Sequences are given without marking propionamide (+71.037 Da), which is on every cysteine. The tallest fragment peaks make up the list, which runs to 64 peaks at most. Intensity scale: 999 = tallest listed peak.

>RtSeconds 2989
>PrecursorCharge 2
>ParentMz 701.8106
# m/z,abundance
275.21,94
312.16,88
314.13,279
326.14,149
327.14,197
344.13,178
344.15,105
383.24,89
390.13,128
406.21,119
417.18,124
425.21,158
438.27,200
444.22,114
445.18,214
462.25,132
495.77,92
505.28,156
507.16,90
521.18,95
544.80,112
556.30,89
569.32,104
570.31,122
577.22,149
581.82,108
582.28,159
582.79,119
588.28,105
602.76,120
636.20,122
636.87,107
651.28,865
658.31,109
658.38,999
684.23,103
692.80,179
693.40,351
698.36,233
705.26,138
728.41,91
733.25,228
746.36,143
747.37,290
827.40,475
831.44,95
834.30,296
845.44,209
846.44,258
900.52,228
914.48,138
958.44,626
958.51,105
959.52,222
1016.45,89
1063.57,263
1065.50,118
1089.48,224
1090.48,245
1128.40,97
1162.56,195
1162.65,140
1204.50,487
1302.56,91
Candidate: TPDMMEEMYKK
Certainty: 99%
Alternative assignments: nothing close
Modified residues: none
Monoisotopic mass: 1401.5978 Da
Error: +6.3 ppm
Intensity explained: 45%
Bond coverage: 9 of 10
Termini: one end was not made by the enzyme
Assignments: {"y10^2": 651.28, "y7": 958.44, "y9": 1204.50, "y6": 827.40, "b7": 834.30, "b3": 314.13, "y8 iso1": 1090.48, "y5": 698.36, "int(PDMMEE)": 733.25, "y8": 1089.48, "b4": 445.18, "y3": 438.27, "p-H2O^2": 692.80, "int(PDM)": 344.13, "b6": 705.26, "int(MEE)": 390.13, "a4": 417.18, "y9^2": 602.76, "y4": 569.32, "b9": 1128.40, "int(MMEE)": 521.18, "y2": 275.21}

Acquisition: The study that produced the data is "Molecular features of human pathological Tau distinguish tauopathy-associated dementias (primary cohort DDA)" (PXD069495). Taxon: Homo sapiens. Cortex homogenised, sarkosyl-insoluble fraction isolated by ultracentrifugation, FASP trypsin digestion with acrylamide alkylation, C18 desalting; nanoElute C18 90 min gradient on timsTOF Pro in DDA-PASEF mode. Recorded for this sample: material: cerebral cortex; clinical group: Alzheimer disease; extract: sarkosyl-insoluble fraction. Digested with trypsin. The measurements were made on timsTOF Pro.